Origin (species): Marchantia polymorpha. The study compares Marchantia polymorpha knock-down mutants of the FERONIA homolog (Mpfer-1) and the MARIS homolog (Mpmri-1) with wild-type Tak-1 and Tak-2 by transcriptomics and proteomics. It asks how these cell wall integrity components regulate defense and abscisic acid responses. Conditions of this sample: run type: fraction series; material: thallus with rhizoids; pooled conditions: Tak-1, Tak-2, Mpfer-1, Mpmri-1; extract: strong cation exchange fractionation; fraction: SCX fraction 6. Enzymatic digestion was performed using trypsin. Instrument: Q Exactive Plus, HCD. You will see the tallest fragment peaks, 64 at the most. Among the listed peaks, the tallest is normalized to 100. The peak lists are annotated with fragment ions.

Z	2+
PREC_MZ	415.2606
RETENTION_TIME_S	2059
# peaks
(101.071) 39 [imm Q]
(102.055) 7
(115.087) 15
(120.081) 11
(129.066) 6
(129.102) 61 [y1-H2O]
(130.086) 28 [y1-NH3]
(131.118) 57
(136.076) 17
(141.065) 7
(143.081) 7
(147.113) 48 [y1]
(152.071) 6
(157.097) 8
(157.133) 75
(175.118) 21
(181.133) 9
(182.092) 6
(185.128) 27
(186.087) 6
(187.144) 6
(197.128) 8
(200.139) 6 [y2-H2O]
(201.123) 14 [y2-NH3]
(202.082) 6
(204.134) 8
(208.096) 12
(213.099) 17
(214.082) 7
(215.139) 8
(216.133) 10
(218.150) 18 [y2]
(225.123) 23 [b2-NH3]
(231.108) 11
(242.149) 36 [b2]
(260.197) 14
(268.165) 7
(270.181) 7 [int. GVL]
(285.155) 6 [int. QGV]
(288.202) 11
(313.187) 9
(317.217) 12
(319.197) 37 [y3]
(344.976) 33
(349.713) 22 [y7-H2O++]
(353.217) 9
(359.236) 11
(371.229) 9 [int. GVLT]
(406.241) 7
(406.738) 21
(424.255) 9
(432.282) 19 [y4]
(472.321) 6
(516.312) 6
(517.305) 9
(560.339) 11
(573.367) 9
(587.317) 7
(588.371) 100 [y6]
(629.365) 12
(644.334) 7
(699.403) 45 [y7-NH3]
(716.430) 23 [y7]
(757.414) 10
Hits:
* LQGVLTAK 0.99
Elemental formula: C37H68N10O11 | Calculated mass: 828.5069 Da | Mass error: -0.3 ppm | Explained intensity: 48% | Measured neutral mass: 828.507 Da | Order not fixed by the main ion series: G3-V4